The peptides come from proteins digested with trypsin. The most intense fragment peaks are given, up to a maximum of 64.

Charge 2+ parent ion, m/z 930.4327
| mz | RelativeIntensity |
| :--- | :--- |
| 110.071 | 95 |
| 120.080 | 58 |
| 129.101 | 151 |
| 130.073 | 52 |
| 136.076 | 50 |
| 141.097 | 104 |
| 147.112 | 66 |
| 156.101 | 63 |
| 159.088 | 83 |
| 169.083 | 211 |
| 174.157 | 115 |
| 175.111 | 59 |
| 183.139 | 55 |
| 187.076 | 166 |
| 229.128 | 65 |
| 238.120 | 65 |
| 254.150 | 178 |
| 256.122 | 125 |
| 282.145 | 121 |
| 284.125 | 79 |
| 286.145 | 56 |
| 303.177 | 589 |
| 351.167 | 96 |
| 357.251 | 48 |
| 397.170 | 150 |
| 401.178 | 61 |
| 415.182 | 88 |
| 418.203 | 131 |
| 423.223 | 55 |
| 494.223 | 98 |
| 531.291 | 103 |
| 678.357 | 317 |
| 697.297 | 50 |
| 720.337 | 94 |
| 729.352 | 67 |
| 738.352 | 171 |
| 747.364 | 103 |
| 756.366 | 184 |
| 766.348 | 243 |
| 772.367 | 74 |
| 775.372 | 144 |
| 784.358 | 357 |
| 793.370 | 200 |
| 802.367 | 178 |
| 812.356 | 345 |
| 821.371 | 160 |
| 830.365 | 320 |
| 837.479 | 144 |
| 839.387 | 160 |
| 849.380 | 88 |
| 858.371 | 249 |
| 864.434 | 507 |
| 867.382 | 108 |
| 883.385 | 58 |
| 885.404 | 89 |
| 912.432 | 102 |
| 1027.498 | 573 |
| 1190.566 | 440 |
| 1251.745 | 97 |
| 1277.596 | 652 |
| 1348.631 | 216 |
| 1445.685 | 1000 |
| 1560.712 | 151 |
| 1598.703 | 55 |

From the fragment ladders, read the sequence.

The precursor ion at m/z 930.4327 carries charge 2+, so its neutral mass is 1858.851 Da.

y fragments, read from the C-terminus, starting with one water and one proton (19.018):
y2 303.177: +284.159 = maybe Q + R; order not shown
y3 418.203: +115.026 = D
y4 531.291: +113.088 = L/I
y5 678.357: +147.066 = F
y6 864.434: +186.077 = W
y7 1027.498: +163.064 = Y
y8 1190.566: +163.068 = Y
y9 1277.596: +87.030 = S
y10 1348.631: +71.035 = A
y11 1445.685: +97.054 = P
y12 1560.712: +115.027 = D
Last y ion to whole peptide (MH+): 299.15 = maybe L/I + W; order not shown

These steps get as far as <299.15>DPASYYWFLD<284.159>, leaving the gaps open. Any L could be I.

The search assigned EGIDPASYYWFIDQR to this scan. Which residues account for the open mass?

Gap 299.15 -> EGI (299.148)
Gap 284.159 -> QR (284.160)
The peptide's calculated mass is 1858.853 Da.

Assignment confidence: 99%
Explained peaks: imm(F) 120.080, imm(Y) 136.076, b3-H2O 282.145, int DPA 284.125, y2 303.177, b4-H2O 397.170, y3-NH3 401.178, b4 415.182, y3 418.203, b5-H2O 494.223, y4 531.291, y5 678.357, y6 864.434, y7 1027.498, y8 1190.566, y9 1277.596, y10 1348.631, y11 1445.685, y12 1560.712